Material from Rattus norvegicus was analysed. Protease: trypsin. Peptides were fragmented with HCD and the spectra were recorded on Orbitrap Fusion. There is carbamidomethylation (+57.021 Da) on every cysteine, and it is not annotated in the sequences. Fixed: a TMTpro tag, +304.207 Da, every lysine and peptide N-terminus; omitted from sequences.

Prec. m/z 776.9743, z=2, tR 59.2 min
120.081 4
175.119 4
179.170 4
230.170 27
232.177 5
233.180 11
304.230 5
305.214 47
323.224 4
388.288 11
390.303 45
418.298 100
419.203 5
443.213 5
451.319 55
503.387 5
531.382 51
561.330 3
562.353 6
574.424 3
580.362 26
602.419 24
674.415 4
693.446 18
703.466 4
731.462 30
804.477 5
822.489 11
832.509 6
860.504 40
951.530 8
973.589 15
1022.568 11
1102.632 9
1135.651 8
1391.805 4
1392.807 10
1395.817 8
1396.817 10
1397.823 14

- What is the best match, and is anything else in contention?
  - LLAEEIEK [99%]

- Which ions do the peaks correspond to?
  305.21 → intact tag
390.30 → a1
418.30 → b1
443.21 → internal LAEE
451.32 → y1
503.39 → a2
531.38 → b2
562.35 → y2-18
574.42 → a3
580.36 → y2
602.42 → b3
693.45 → y3
703.47 → a4
731.46 → b4
804.48 → y4-18
822.49 → y4
832.51 → a5
860.50 → b5
951.53 → y5
973.59 → b6
1022.57 → y6
1102.63 → b7
1135.65 → y7

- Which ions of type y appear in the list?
  y1, y2, y3, y4, y5, y6 and y7.